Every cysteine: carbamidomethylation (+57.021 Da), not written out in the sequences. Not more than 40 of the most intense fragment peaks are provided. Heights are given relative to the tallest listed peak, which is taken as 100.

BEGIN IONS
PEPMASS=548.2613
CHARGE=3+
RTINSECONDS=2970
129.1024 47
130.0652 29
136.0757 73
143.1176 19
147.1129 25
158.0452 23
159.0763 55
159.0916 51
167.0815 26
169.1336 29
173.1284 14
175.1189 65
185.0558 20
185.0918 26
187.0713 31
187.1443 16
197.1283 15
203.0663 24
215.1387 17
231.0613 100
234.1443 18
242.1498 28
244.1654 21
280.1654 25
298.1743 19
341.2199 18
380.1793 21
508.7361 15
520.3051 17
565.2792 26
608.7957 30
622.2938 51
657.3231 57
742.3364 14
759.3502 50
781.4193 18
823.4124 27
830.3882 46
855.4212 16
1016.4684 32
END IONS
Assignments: 175.1189 (y1 +R); 622.2938 (y5); 759.3502 (y6 +H); 380.1793 (y6 2+); 830.3882 (y7 +A); 1016.4684 (y8 +W); 508.7361 (y8 2+); 608.7957 (y10 2+ +SL); 657.3231 (y11 2+ +P); 231.0613 (b2 +DD); 203.0663 (a2); 167.0815 (PS-H2O internal); 169.1336 (VP-CO internal); 185.0918 (PS internal); 197.1283 (VP internal); 280.1654 (PSL-H2O internal); 298.1743 (PSL internal); 159.0916 (Imm-W)
Possible identities:
#1 DDVPSLWAHGFQDR: 99%
Mods: none
Theoretical neutral mass: 1641.7536 Da
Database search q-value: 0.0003
Termini: one end was not made by the enzyme

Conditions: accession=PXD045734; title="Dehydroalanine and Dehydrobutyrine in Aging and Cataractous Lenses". Sample source (organism): Homo sapiens. Sample conditions: material: lens fiber cells; extract: urea-insoluble fraction; lens region: inner nucleus. Proteins were digested with trypsin. Instrument = Q Exactive; fragmentation = HCD.